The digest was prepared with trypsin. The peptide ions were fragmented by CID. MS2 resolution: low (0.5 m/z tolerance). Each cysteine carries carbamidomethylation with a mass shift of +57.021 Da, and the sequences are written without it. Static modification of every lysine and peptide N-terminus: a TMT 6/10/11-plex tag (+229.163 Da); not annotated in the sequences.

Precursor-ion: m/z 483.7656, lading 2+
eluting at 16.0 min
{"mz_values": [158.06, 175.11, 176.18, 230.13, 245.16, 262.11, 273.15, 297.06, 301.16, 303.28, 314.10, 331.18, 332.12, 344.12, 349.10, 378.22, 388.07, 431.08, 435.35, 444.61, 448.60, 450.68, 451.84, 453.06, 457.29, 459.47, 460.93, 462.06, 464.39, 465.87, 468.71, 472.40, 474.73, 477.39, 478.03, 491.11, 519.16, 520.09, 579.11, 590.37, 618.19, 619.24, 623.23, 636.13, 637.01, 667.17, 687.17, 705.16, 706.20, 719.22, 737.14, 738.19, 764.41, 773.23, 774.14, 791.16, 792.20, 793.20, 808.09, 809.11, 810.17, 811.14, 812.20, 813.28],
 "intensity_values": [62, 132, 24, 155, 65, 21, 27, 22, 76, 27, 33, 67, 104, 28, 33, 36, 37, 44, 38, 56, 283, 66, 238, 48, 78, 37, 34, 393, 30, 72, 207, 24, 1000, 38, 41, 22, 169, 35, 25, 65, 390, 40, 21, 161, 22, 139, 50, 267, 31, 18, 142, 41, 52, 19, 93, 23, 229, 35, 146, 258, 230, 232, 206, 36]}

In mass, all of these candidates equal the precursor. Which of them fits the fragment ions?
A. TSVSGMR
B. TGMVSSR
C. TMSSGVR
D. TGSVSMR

It is B, TGMVSSR. b and y ions matched: 5 for A, 12 for B, 5 for C and 6 for D.

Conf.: confident
Explained peaks: y1-NH3 158.06, y1 175.11, y2 262.11, y3-NH3 332.12, y3 349.10, b2 388.07, y4-NH3 431.08, parent-H2O++ 474.73, a3 491.11, b3 519.16, b3 13C 520.09, y5 579.11, b4 618.19, y6 636.13, y6 13C 637.01, b5-H2O 687.17, b5 705.16, b5 13C 706.20, b6-H2O 774.14, b6 792.20, b6 13C 793.20